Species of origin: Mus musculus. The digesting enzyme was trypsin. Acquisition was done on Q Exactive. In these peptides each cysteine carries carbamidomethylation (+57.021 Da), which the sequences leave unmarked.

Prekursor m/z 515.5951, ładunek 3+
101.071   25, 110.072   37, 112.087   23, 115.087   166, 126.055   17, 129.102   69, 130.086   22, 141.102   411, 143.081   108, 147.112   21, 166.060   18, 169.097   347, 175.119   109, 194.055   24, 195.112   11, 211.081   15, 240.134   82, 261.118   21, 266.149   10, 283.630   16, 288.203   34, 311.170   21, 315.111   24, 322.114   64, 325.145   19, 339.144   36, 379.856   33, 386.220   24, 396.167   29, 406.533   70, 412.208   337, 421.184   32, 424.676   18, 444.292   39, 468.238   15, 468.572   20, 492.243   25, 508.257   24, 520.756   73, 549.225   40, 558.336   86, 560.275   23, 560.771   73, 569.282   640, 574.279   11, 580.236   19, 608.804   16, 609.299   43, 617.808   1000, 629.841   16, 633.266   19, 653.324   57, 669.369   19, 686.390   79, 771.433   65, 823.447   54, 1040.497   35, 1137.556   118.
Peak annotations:
175.119,y1
288.203,y2
444.292,y4
558.336,y5
686.390,y6
823.447,y7
492.243,y8++
1040.497,y9
520.756,y9++
1137.556,y10
569.282,y10++
617.808,y11++
653.324,y12++
468.238,y13+++
143.081,b2
240.134,b3
311.170,b4
669.369,y6-NH3
560.771,y10-NH3++
609.299,y11-NH3++
115.087,a2
141.102,internal-AP-CO
169.097,internal-AP
195.112,internal-PP
266.149,internal-PAP
315.111,internal-PGC
549.225,internal-PPGCH
101.071,Q immonium
110.072,H immonium
112.087,R-NH3 immonium
468.572,y13+++ isotope
Proposed peptide: AAPAPPGCHQNGVIR
Confidence: confident
Theoretical neutral mass: 1543.7678 Da
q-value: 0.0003
From protein: Unconventional myosin-Ie (Myo1e, E9Q634)
Protein positions: 953-967
Species: Mus musculus
Observed mass: 1543.763 Da
Stretches of unproven order: G12-V13